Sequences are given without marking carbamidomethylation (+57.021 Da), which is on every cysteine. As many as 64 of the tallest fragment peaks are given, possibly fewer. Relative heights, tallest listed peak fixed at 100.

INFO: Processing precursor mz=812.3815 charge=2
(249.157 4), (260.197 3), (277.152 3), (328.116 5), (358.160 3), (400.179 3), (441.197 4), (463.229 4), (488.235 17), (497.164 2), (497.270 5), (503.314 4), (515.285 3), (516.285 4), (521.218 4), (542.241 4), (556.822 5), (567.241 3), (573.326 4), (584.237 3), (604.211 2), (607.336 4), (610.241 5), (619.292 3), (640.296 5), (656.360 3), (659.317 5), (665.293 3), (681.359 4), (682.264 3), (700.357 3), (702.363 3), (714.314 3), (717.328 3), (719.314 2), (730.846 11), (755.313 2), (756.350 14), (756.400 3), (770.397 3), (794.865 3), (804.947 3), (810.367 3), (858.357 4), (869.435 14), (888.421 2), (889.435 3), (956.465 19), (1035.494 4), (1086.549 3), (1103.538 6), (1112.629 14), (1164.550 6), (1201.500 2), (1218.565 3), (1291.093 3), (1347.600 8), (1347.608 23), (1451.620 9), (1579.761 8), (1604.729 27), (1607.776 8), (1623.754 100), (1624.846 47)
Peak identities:
- y2, 260.197
- y5, 619.292
- y6, 756.350
- y7, 869.435
- y8, 956.465
- y9, 1103.538
- y10, 1218.565
- y11, 1347.608
- y12++, 730.846
- b2, 277.152
- b4, 521.218
- b6, 755.313
- y11-H2O++, 665.293
- a2, 249.157
- precursor, 1623.754
- internal IED, 358.160
- internal HEDD, 497.164
Candidate peptides:
- YIEDFSLHEDDIK (0.99)
Modifications: none
Theoretical neutral mass: 1622.7464 Da
Mass error: +1.2 ppm
Backbone bonds with an ion: 9 of 12
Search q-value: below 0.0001
Precursor neutral mass: 1622.748 Da
Residues whose order the peaks leave open: E9-D11, I12-K13

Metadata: Proteolytic enzyme: trypsin. The mass spectrometer was timsTOF Pro.